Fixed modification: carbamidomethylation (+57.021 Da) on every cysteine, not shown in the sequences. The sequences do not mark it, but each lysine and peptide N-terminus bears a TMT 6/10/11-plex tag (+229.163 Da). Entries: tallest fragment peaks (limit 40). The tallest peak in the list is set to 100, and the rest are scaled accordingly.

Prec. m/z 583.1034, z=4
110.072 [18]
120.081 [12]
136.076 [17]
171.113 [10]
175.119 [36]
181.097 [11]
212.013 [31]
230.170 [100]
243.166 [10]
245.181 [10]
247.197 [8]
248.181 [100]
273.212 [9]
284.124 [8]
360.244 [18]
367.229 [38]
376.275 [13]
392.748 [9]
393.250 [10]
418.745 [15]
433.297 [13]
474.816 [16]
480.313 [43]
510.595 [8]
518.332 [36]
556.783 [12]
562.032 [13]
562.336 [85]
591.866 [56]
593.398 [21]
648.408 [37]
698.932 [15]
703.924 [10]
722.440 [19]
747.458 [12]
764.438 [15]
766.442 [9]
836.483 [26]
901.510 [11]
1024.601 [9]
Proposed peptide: HLLENPTLFSSQKK (prob. 99%)
Molecular formula: C98[13C]12H180N23[15N]3O28
Calculated monoisotopic mass: 2328.3774 Da
Error: +3.0 ppm
Cleavages seen: 12 of 13
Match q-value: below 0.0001
Protein: ATP synthase subunit delta (atpH, Q31RF2)
Location: 47-60
Assignments: 376.275 (y1), 245.181 (y2+++), 474.816 (y4++), 518.332 (y5++), 591.866 (y6++), 648.408 (y7++), 698.932 (y8++), 747.458 (y9++), 367.229 (b1), 480.313 (b2), 593.398 (b3), 722.440 (b4), 836.483 (b5), 418.745 (b5++), 110.072 (immonium H), 120.081 (immonium F), 230.170 (cleaved tag)

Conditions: The sample was sourced from Synechococcus elongatus PCC 7942 = FACHB-805. Acetone precipitation, TFE-assisted reduction/alkylation, trypsin/LysC digestion, C18 StageTip cleanup, TMT labelling and pooling; nanoLC C18 125-min gradient on Q Exactive HF-X, top-15 HCD DDA. The sample: strain: PCC 7942; method: TMT labelling, nanoLC-MS/MS Q Exactive HF-X, HCD DDA; mixed conditions: uninduced, 2 h induced, 4 h induced degron system (3 replicates each). Cleavage enzyme: trypsin.